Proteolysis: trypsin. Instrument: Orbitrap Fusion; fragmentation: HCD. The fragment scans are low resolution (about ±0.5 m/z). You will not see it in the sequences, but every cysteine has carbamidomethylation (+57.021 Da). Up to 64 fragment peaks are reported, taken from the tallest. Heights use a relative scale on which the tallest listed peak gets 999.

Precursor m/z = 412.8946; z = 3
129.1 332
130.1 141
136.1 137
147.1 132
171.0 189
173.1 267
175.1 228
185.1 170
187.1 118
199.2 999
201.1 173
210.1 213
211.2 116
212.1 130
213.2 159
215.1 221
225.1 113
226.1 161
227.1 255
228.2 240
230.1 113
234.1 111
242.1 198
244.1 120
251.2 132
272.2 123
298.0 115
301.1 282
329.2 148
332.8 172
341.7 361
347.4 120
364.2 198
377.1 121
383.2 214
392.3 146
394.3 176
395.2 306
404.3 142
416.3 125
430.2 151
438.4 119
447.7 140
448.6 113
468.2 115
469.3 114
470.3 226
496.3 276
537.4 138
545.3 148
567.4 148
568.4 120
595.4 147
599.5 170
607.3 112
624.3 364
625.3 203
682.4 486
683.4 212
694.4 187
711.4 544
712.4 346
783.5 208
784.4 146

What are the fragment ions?
mz,ion
175.1,y1 +R
383.2,y3 +HA
470.3,y4 +S
682.4,y6 +PD
341.7,y6^2+
783.5,y7 +T
392.3,y7^2+
227.1,b2 +LI
496.3,b9^2+
537.4,b5-H2O
199.2,a2
683.4,y6 13C

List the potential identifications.
LIVQTPDSHAR [99%]

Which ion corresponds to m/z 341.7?
The ion y6^2+ accounts for m/z 341.7: the last 6 residues (PDSHAR), charge 2+.

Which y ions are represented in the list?
y1, y3, y4, y6 and y7.

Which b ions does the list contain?
b2 and b9.

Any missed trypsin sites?
Count: 0.